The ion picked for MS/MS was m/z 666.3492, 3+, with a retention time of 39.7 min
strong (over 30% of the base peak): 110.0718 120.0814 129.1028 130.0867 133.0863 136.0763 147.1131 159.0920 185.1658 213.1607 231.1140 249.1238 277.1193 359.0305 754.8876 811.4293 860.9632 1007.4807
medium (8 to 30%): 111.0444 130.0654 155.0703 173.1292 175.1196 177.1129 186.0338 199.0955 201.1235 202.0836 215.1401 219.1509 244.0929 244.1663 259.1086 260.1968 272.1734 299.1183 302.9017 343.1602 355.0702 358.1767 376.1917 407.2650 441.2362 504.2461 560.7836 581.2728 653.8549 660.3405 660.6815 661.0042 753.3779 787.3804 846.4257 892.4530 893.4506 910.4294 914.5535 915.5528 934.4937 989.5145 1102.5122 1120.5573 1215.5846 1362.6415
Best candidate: EFVISDRKELEEDFIK
Match confidence: 99%
Modifications: none
Precursor error: +5.2 ppm
Explained intensity: 54%
Backbone bonds with an ion: 9 of 15
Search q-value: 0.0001
Measured neutral mass: 1996.026 Da
Order not shown by the fragments: S5-D6, R7-E9, L10-D13
Explained peaks:
  120.08 imm(F)
  129.10 y1-H2O
  130.09 y1-NH3
  147.11 y1
  173.13 internal-IS-CO
  185.17 internal-VI-CO
  201.12 internal-IS
  213.16 internal-VI
  249.12 a2
  259.11 b2-H2O
  260.20 y2
  277.12 b2
  358.18 b3-H2O
  376.19 b3
  407.27 y3
  653.85 y10²⁺
  660.34 precursor-H2O³⁺
  660.68 precursor-NH3³⁺
  754.89 y12²⁺
  787.38 b13-NH3²⁺
  811.43 y13²⁺
  860.96 y14²⁺
  893.45 y7
  934.49 y15²⁺

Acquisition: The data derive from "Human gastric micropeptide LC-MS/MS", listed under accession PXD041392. The sample is from Homo sapiens. Protein cleavage by trypsin. MS2 spectra: HCD, acquired on Orbitrap Fusion Lumos.